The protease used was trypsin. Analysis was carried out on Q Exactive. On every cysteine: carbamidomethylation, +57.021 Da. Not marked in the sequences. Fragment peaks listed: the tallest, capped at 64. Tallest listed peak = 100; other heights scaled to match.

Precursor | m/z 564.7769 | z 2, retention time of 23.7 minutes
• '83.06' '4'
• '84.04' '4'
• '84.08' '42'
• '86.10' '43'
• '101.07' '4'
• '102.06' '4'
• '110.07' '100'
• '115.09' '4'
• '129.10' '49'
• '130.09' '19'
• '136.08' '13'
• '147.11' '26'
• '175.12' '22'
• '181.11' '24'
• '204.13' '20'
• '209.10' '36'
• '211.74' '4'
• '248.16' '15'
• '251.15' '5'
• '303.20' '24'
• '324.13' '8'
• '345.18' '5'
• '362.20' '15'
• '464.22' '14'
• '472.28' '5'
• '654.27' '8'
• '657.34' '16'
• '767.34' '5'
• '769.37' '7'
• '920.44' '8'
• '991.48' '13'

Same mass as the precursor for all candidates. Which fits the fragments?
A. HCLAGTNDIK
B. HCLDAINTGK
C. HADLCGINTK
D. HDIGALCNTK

C - HADLCGINTK. How many b and y ions does each candidate match? 2 for A, 3 for B, 9 for C and 5 for D.

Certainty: high, 99%
Identified fragments:
| m/z | ion |
|---|---|
| 84.08 | Imm-K-NH3 |
| 86.10 | Imm-L/I |
| 110.07 | Imm-H |
| 129.10 | y1-H2O |
| 130.09 | y1-NH3 |
| 147.11 | y1 |
| 181.11 | a2 |
| 209.10 | b2 |
| 248.16 | y2 |
| 324.13 | b3 |
| 345.18 | y3-NH3 |
| 362.20 | y3 |
| 654.27 | b6 |
| 767.34 | b7 |
| 920.44 | y8 |
| 991.48 | y9 |